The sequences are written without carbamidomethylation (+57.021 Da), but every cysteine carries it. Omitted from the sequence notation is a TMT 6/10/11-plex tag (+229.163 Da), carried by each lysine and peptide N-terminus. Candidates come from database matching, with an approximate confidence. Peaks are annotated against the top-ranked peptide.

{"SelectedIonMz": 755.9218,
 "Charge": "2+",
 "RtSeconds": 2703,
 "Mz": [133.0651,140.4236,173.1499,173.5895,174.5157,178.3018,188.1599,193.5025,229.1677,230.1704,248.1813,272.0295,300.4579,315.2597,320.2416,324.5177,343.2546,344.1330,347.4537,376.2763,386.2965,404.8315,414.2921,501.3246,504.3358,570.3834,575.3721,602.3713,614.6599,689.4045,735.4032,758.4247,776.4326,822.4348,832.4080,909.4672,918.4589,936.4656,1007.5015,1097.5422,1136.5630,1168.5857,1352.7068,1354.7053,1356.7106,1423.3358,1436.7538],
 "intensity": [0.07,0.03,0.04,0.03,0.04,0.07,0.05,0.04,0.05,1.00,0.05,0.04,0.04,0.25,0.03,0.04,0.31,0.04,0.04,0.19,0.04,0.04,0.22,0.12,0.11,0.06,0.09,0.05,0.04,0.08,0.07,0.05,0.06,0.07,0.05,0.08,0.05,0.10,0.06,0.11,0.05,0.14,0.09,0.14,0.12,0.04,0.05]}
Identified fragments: y1 +K (376.2763) | y2 +Q (504.3358) | y3 +A (575.3721) | y4 +C (735.4032) | y5 +S (822.4348) | y6 +S (909.4672) | y8 +ST (1097.5422) | y9 +A (1168.5857) | b1 +L (343.2546) | b2 +A (414.2921) | b3 +S (501.3246) | b4 +T (602.3713) | b5 +S (689.4045) | b6 +S (776.4326) | b7 +C (936.4656) | b8 +A (1007.5015) | b6-H2O (758.4247) | b7-H2O (918.4589) | a1 (315.2597) | a2 (386.2965) | intact tag (230.1704)
Peptide: LASTSSCAQK
Certainty: 0.99
Modifications: only the fixed ones | Calculated mass: 1509.8227 Da | Precursor mass error: +4.2 ppm | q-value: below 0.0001 | Observed mass: 1509.829 Da

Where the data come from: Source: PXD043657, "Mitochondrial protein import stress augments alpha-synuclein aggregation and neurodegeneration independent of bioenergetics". Taxonomy: Mus musculus. Recorded for this sample: material: spinal cord, Triton X-100 insoluble fraction; extract: 0.5% Triton X-100 insoluble fraction. The proteins underwent trypsin digestion. Instrument = Orbitrap Fusion Lumos.